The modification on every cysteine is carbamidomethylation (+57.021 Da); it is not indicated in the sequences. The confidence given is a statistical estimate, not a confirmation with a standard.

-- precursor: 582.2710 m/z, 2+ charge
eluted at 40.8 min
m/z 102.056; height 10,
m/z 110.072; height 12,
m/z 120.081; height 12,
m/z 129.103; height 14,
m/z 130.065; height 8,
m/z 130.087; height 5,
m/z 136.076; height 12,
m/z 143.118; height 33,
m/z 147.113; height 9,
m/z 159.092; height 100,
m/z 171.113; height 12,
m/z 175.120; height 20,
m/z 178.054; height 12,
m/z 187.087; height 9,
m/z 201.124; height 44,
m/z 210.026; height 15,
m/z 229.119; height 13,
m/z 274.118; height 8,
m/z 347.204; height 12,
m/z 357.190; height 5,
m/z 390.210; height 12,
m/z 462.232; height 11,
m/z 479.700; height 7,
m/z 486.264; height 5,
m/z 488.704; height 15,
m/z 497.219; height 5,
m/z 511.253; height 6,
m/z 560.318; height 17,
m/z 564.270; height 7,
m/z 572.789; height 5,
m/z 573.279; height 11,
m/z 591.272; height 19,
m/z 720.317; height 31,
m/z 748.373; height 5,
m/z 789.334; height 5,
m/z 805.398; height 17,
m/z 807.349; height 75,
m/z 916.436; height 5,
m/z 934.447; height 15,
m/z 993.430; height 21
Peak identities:
102.056,immonium E
143.118,a2
159.092,immonium W
171.113,b2
175.120,y1
274.118,internal WS
347.204,y3
357.190,b3
462.232,y4
488.704,y8-NH3^2
497.219,y8^2
591.272,y5
720.317,y6
789.334,y7-H2O
807.349,y7
993.430,y8
Possible peptides: {"GLWSEEDTAR": "very high, 99%"}
Formula: C49H74N14O19; Precursor error: +1.7 ppm; Share of listed intensity explained: 58%; Backbone bonds with an ion: 7 of 9; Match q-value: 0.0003; Protein match: Pyruvate dehydrogenase E1 component subunit alpha (pdhA, A0ABT6TG12); Observed mass: 1162.527 Da; Stretches of unproven order: G1-L2, T8-A9

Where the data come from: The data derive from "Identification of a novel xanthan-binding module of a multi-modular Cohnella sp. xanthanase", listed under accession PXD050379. Sample from Cohnella sp. The sample: strain: 56 VKM B-36720; genome: JAZDQE000000000; material: culture supernatant (secretome); extract: in-gel tryptic digest. Proteins were proteolysed with trypsin. Fragmentation was carried out by HCD, with Q Exactive HF as the instrument.